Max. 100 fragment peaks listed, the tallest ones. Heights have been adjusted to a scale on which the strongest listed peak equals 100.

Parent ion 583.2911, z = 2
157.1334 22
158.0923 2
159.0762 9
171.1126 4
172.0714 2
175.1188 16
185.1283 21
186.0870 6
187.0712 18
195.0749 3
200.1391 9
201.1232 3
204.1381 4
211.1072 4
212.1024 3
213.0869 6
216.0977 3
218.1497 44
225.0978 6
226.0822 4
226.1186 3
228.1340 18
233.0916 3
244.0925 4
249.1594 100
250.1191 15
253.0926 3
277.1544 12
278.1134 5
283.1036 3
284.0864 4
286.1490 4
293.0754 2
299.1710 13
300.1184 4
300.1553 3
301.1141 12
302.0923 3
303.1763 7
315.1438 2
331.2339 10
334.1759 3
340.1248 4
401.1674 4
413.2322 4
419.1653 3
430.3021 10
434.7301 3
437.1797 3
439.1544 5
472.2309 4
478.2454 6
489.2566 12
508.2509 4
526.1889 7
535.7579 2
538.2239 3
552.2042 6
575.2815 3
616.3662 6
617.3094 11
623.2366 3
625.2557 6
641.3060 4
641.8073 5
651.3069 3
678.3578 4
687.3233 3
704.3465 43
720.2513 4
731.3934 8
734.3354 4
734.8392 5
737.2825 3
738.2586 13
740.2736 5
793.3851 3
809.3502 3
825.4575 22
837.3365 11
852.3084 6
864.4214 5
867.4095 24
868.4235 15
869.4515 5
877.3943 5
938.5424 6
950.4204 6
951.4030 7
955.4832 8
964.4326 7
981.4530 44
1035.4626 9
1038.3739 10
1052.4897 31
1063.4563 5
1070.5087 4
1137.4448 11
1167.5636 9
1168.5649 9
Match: IANYSQWQR (confidence 99%)
PTMs: none | Formula: C52H76N16O15 | Monoisotopic mass: 1164.5676 Da | Cleavages seen: 8 of 8 | Protein's organism: Ruegeria pomeroyi | Measured neutral mass: 1164.568 Da | Stretches of unproven order: none
Labelled peaks:
- 157.13: a(2)
- 158.09: y(1)-NH3
- 175.12: y(1)
- 185.13: b(2)
- 286.15: y(2)-NH3
- 299.17: b(3)
- 303.18: y(2)
- 472.23: y(3)-NH3
- 489.26: y(3)
- 617.31: y(4)
- 687.32: y(5)-NH3
- 704.35: y(5)
- 867.41: y(6)
- 964.43: y(7)-NH3
- 981.45: y(7)
- 1035.46: y(8)-NH3
- 1052.49: y(8)
Further peaks fit a co-eluting peptide: YLGENPDSHDADVIAK [z=3] - y(2) 218.15, b(2) 277.15, y(3) 331.23, b(3) 334.18, y(4) 430.30, y(6) 616.37, y(7) 731.39, y(9) 955.48, y(10) 1070.51, y(11) 1167.56

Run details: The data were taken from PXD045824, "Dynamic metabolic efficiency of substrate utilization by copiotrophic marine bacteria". The study covers Alteromonas macleodii and Ruegeria pomeroyi DSS-3. enzyme=trypsin. The spectra were recorded on Orbitrap Fusion.